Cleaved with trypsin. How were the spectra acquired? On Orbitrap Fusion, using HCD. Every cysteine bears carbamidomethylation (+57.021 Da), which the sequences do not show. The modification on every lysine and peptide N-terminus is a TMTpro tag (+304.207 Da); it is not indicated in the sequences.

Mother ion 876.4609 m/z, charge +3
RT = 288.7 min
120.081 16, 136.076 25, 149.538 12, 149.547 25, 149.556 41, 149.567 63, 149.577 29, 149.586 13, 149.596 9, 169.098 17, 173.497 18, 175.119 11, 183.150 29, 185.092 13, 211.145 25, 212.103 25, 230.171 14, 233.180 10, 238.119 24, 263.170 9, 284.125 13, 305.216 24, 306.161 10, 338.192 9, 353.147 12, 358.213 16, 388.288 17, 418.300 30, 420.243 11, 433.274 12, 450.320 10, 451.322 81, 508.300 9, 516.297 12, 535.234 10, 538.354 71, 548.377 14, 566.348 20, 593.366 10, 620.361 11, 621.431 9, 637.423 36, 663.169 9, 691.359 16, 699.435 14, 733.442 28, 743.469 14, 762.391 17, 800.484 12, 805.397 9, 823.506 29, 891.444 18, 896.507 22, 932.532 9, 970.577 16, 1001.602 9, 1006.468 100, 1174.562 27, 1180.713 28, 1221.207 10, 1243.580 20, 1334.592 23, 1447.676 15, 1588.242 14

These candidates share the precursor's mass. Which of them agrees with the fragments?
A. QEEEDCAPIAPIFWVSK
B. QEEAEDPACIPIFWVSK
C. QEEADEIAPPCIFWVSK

Answer B: QEEAEDPACIPIFWVSK. Matched b and y ion counts: 9 for A, 14 for B and 9 for C.

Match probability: 99%
Annotated peaks: {"imm(F)": 120.081, "int DPA": 284.125, "whole tag": 305.216, "int PIF": 358.213, "b1": 433.274, "y1": 451.322, "y2": 538.354, "y3": 637.423, "b3": 691.359, "b4": 762.391, "y4": 823.506, "b5": 891.444, "y5": 970.577, "b6": 1006.468, "b8": 1174.562, "y7": 1180.713, "b9": 1334.592, "b10": 1447.676}